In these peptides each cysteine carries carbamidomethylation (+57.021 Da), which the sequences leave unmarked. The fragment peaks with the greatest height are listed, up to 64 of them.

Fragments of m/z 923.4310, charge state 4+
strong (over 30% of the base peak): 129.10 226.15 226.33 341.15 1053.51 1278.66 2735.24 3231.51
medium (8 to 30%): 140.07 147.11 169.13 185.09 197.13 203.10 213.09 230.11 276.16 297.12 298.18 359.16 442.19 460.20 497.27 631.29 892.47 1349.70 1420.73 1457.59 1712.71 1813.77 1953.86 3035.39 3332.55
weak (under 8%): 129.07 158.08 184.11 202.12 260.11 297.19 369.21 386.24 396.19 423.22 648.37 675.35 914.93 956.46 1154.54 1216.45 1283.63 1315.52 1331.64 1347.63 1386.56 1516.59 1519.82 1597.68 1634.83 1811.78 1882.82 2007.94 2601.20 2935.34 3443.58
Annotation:
- 147.11: y1+
- 276.16: y2+
- 203.10: y3++
- 631.29: y5+
- 1278.66: y11+
- 1349.70: y12+
- 675.35: y12++
- 1420.73: y13+
- 1634.83: y15+
- 2007.94: y18+
- 3035.39: y27+
- 3231.51: y29+
- 3332.55: y30+
- 359.16: b3+
- 460.20: b4+
- 2735.24: b25+
- 129.10: y1-H2O+
- 3443.58: y31-NH3+
- 213.09: b2-H2O+
- 341.15: b3-H2O+
- 442.19: b4-H2O+
- 169.13: PV-CO internal
- 197.13: PV internal
- 202.12: TQ-CO internal
- 226.15: PK internal
- 230.11: TQ internal
- 297.19: APK internal
- 298.18: TPV internal
- 369.21: PVTA internal
- 423.22: PPVE internal
- 497.27: PVTAQ internal
- 648.37: PKPPVE internal
Suggested sequence: ETQTPVTAQPKEDEEEEDDVAAPKPPVEPEEEK
ID confidence: very high, 99%
Theoretical neutral mass: 3689.6956 Da
Precursor error: -0.2 ppm
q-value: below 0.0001
Source protein: Cytoplasmic dynein 1 intermediate chain 2 (Dync1i2, Q62871)
Protein positions: 159-191
Stretches of unproven order: E1-Q3, P5-V6, T7-E15, E16-D18, D19-V20, P23-P25, P26-E28, P29-E30

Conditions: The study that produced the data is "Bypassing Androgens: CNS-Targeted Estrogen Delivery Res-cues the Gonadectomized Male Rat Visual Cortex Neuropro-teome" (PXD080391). Sampled organism(s): Rattus norvegicus. Experimental condition: strain: Brown Norway; material: visual cortex. The protease used was trypsin. Instrument used: Orbitrap Exploris 480.